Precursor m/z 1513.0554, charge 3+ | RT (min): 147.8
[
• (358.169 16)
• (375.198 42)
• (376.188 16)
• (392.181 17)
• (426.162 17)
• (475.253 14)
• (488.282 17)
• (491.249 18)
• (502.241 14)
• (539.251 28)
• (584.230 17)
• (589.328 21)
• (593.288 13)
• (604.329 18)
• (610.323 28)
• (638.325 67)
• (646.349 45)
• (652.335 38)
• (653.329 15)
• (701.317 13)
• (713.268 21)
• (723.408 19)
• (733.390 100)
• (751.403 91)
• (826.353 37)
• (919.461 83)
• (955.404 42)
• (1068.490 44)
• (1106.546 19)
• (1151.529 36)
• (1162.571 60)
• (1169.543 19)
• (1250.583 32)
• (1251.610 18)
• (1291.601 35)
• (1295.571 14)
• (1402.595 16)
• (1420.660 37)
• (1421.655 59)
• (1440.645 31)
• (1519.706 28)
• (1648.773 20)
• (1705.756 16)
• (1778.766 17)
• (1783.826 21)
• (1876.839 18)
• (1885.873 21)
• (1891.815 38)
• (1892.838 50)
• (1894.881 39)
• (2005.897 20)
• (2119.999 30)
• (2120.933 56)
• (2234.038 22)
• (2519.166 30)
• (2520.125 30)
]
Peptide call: VLFDYIPQNEDELELTVGDIIDIN(deam)EEVEEGWWSGTLNNK
How sure: strong
Modified residues: deamidation on N24
Bonds covered: 19 of 38
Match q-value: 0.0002
From protein: SH3 domain-containing kinase-binding protein 1 (Cd2ap, A0A8C2QK57)
Species: Cricetulus griseus
Order taken from the database: V1-D4, P7-V17, G18-I20, N24-E25, G30-W31, N37-K39
Marked peaks: y3 = 375.198; y4 = 488.282; y5 = 589.328; y6 = 646.349; y7 = 733.390; y8 = 919.461; y10 = 1162.571; y11 = 1291.601; y12 = 1420.660; y13 = 1519.706; y14 = 1648.773; y16 = 1892.838; y17 = 2005.897; y18 = 2120.933; y19 = 2234.038; y22 = 2519.166; b4 = 475.253; b5 = 638.325; b6 = 751.403; y3-NH3 = 358.169; a5 = 610.323; a6 = 723.408; int. LFD = 376.188; int. DYI = 392.181; int. FDY = 426.162; int. LFDY = 539.251; int. PQNED = 584.230; int. PQNEDE = 713.268; y12 13C = 1421.655

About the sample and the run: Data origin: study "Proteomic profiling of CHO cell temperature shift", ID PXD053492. The sample comes from Cricetulus griseus. Experimental condition: strain: CHO-K1 (monoclonal antibody producing); material: cells; medium: SFM-II; treatment: 37 °C (no shift). Peptides were produced with trypsin as the protease. Acquired on Orbitrap Eclipse with HCD.